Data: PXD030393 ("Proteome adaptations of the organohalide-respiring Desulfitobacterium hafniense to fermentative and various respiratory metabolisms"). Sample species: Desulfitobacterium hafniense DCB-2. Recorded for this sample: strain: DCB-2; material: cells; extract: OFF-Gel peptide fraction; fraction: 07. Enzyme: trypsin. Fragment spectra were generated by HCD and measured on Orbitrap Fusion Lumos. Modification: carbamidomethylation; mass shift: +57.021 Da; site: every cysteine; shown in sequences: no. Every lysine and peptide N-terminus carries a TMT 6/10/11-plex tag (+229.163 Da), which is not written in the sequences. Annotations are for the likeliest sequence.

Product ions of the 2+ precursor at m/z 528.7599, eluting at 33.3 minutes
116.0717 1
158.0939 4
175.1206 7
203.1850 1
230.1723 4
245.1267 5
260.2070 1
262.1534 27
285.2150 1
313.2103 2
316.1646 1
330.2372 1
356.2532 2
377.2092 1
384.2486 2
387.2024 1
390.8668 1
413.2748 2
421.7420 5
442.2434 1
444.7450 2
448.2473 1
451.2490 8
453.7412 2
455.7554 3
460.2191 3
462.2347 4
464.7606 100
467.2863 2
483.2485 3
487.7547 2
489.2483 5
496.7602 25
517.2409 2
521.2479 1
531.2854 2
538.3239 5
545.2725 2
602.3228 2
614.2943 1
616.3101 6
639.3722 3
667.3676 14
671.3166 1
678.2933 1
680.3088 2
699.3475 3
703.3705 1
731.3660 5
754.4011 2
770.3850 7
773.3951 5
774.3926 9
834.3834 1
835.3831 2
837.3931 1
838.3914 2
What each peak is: 175.1206 is y1+ +R, 262.1534 is y2+ +S, 462.2347 is y4+ +AE, 680.3088 is y6+ +AM[Oxidation], 377.2092 is b1+ +M[Oxidation], 448.2473 is b2+ +A, 158.0939 is y1-NH3+, 245.1267 is y2-NH3+, 545.2725 is y5-CH4SO+, 616.3101 is y6-CH4SO+, 384.2486 is b2-CH4SO+, 531.2854 is b3-CH4SO+, 602.3228 is b4-CH4SO+, 731.3660 is b5-CH4SO+, 496.7602 is precursor-CH4SO++, 230.1723 is whole tag
Call: M[Oxidation]AM[Oxidation]AESR - 99%
Molecular formula: C38[13C]4H74N11[15N]O15S2
Calculated monoisotopic mass: 1055.4943 Da
Precursor error: +10.4 ppm
Cleavages seen: 5 of 6
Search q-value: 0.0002
From protein: Hut operon positive regulatory protein (Dhaf_3396, B8FPI2)
Location: 15-21
Taxon: Desulfitobacterium hafniense
Measured neutral mass: 1055.505 Da